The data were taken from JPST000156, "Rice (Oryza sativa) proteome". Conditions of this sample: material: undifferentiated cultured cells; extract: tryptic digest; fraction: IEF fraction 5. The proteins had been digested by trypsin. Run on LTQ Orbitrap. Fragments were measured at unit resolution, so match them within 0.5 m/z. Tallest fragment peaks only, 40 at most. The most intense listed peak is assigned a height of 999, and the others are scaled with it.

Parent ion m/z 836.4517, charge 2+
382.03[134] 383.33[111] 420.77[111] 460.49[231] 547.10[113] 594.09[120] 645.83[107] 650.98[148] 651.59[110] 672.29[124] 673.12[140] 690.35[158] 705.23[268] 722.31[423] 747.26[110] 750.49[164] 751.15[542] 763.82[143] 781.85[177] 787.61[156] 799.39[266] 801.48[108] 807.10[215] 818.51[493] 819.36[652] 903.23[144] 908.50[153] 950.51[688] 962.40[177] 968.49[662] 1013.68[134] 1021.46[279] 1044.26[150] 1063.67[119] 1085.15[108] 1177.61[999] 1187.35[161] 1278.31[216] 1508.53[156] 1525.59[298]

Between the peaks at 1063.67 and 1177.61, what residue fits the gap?
The spacing of 113.94 matches asparagine (N), whose residue mass is 114.04.

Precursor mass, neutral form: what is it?
It is 1670.889 Da, since (m/z − 1.00728) × 2 gives that value.

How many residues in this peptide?
It has 16 residues.

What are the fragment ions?
382.03 b4 | 594.09 y5 | 645.83 y12++ | 705.23 b7-NH3 or y7-NH3 | 722.31 y7 or b7 | 751.15 y14++ | 818.51 b8-H2O | 819.36 b8-NH3 or y8-NH3 | 950.51 y9 or b9 | 1021.46 b10 | 1063.67 y10 | 1177.61 y11 | 1525.59 b15

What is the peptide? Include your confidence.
{"GNPLININNAGSFNVK": "confident, 99%"}

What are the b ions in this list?
b4, b10 and b15.

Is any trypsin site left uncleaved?
No missed sites.

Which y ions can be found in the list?
y5, y10, y11, y12 and y14.